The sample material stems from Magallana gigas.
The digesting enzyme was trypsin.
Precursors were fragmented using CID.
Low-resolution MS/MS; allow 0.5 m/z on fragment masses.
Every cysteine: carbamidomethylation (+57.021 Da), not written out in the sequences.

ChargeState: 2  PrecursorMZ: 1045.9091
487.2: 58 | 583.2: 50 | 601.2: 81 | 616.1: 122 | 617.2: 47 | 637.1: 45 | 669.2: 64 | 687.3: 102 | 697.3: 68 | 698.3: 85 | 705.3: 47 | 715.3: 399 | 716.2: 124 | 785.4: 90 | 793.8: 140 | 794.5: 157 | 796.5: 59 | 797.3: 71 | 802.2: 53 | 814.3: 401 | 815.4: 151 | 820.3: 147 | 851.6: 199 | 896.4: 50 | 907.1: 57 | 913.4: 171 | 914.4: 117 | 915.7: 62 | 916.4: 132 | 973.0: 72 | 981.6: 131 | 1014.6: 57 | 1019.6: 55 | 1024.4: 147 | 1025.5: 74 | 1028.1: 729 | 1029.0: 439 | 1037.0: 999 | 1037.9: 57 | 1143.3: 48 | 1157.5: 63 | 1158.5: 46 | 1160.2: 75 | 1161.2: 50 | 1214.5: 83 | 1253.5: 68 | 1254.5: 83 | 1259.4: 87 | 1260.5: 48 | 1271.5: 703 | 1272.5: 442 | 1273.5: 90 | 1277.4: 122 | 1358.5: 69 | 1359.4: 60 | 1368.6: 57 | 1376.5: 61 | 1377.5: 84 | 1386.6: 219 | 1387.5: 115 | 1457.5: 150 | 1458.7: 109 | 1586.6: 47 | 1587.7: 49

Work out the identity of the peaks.
487.2 b4-H2O; 583.2 y5-H2O; 601.2 y5; 616.1 b5-H2O; 687.3 b6-H2O; 697.3 y6-H2O; 698.3 y6-NH3; 705.3 b6; 715.3 y6; 716.2 y6 M+1; 793.8 y15^2; 796.5 y7-H2O; 797.3 y7-NH3; 802.2 b7-H2O; 814.3 y7; 815.4 y7 M+1; 820.3 b7; 851.6 y16^2; 896.4 y8-NH3; 913.4 y8; 914.4 y8 M+1; 915.7 y17^2; 981.6 y18^2; 1024.4 y9-H2O; 1037.0 parent-H2O^2; 1157.5 y10; 1158.5 y10 M+1; 1214.5 y11; 1253.5 y12-H2O; 1254.5 y12-NH3; 1259.4 b12-H2O; 1260.5 b12-H2O M+1; 1271.5 y12; 1272.5 y12 M+1; 1277.4 b12; 1358.5 b13-H2O; 1359.4 b13-H2O M+1; 1368.6 y13-H2O; 1376.5 b13; 1386.6 y13; 1387.5 y13 M+1; 1457.5 y14; 1458.7 y14 M+1; 1586.6 y15; 1587.7 y15 M+1

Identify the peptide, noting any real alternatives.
{"EMEDEADGGDEVVNSDDHK": "99%"}

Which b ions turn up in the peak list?
b6, b7, b12 and b13.

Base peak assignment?
m/z 1037.0 is assigned as parent-H2O^2, that is, the whole peptide after loss of water.

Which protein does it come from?
Basigin (CGI_10013707, K1Q7U7), residues 342 to 360; the same sequence is also encoded elsewhere (other genes: 2).

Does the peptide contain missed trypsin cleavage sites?
None present.